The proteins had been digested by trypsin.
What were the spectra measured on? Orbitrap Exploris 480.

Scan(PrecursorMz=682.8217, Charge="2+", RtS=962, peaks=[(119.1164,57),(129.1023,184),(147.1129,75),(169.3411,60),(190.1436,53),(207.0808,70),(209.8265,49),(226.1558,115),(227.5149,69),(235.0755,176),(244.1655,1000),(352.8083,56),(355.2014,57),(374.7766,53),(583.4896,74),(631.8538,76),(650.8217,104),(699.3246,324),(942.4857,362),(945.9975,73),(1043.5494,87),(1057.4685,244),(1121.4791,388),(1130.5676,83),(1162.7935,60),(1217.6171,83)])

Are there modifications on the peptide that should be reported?
Yes. Mods: oxidation on M1.

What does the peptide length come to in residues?
A total of 12 residues.

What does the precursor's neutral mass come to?
Multiplying (m/z − 1.00728) by 2 gives a neutral mass of 1363.629 Da.

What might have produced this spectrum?
M[Oxidation]SSTPEKQTDPK (prob. 99%)

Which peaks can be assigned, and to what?
mz,ion
129.10,y1-H2O
147.11,y1
207.08,a2
226.16,y2-H2O
235.08,b2
244.17,y2
650.82,p-CH4SO^2
942.49,y8
1043.55,y9
1121.48,b10
1130.57,y10
1217.62,y11

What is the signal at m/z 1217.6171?
The ion observed at m/z 1217.6171 is y11. It represents the last 11 residues (SSTPEKQTDPK), charge 1+.

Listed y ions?
y1, y2, y8, y9, y10 and y11.

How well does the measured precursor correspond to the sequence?
By calculation the m/z is 682.8217, which means an error of -0.1 ppm.